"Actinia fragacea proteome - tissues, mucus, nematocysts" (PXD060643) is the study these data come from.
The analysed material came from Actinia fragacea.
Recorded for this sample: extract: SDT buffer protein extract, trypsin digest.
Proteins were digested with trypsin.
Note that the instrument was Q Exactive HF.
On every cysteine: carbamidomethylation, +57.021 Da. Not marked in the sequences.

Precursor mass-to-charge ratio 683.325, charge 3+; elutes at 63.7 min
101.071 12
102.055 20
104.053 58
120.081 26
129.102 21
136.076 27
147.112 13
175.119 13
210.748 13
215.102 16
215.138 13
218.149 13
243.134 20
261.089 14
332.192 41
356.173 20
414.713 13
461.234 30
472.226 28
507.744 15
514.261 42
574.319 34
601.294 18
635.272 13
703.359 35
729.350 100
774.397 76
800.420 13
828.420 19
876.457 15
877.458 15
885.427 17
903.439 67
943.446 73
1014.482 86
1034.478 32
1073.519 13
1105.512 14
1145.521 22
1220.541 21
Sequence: RDLESQVDAMEAELENAK (confidence 0.99)
Modifications: none | Monoisotopic mass: 2046.9528 Da | Backbone bonds with an ion: 14 of 17 | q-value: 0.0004 | Neutral mass: 2046.953 Da | Specificity: one end was not made by the enzyme | Residues the ladder does not order: R1-E4
Explained peaks: 101.07 (immonium Q) | 102.06 (immonium E) | 104.05 (immonium M) | 129.10 (y1-H2O) | 147.11 (y1) | 215.10 (internal-VD) | 215.14 (internal-LE-CO) | 218.15 (y2) | 243.13 (internal-LE) | 261.09 (internal-ME) | 332.19 (y3) | 356.17 (b6-H2O²⁺) | 414.71 (b7²⁺) | 461.23 (y4) | 472.23 (b8²⁺) | 507.74 (b9²⁺) | 514.26 (b4) | 574.32 (y5) | 601.29 (b5) | 703.36 (y6) | 729.35 (b6) | 774.40 (y7) | 800.42 (a7) | 828.42 (b7) | 885.43 (y8-H2O) | 903.44 (y8) | 943.45 (b8) | 1014.48 (b9) | 1034.48 (y9) | 1105.51 (y10) | 1145.52 (b10) | 1220.54 (y11)